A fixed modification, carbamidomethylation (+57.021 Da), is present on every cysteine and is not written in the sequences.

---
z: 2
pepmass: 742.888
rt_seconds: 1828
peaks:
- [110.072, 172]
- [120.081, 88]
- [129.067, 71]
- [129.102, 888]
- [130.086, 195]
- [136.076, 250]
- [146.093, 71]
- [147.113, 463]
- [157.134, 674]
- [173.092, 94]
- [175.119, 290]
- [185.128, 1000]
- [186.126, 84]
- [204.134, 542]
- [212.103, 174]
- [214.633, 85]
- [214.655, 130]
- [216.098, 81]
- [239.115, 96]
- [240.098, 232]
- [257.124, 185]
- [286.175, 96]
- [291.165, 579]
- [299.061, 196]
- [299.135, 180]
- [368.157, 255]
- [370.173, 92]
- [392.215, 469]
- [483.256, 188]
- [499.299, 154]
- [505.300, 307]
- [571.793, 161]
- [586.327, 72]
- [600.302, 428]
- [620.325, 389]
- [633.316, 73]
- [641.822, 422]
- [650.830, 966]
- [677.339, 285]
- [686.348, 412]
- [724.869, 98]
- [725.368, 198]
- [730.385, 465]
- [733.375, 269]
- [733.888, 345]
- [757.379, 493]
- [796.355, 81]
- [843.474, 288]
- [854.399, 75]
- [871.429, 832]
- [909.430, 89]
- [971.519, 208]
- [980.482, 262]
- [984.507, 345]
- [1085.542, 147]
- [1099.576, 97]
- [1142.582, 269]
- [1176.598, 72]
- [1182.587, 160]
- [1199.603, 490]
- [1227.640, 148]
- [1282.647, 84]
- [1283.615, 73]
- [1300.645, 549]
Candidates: {"IATGGTINHDLTSGK": "high, 99%"}
Share of listed intensity explained: 74%
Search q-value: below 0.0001
Protein: Uncharacterized protein (DPMN_013757, A0A9D4S3Y4)
Residues: 661-675
Observed mass: 1483.761 Da
Residues the ladder does not order: none
Peak annotations:
* 185.13 = b2
* 650.83 = y13^2+
* 129.10 = y1-H2O
* 871.43 = y8
* 157.13 = a2
* 291.17 = y3
* 1300.65 = y13
* 204.13 = y2
* 757.38 = y7
* 1199.60 = y12
* 392.22 = y4
* 147.11 = y1
* 600.30 = y12^2+
* 641.82 = y13-H2O^2+
* 686.35 = y14^2+
* 620.33 = y6
* 733.89 = precursor-H2O^2+
* 984.51 = y9
* 505.30 = y5
* 677.34 = y14-H2O^2+
* 1142.58 = y11
* 980.48 = b10
* 130.09 = y1-NH3
* 483.26 = b6-H2O
* 110.07 = imm. H
* 571.79 = y11^2+
* 1182.59 = y12-NH3
* 1085.54 = y10
* 286.18 = b3
* 173.09 = int(AT)
* 186.13 = y2-H2O
* 1282.65 = y13-H2O
* 216.10 = int(TGG)
* 854.40 = y8-NH3
* 1283.62 = y13-NH3
* 1176.60 = b12-H2O

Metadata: The sample was taken from Dreissena polymorpha. The proteins had been digested by trypsin. Run on Q Exactive.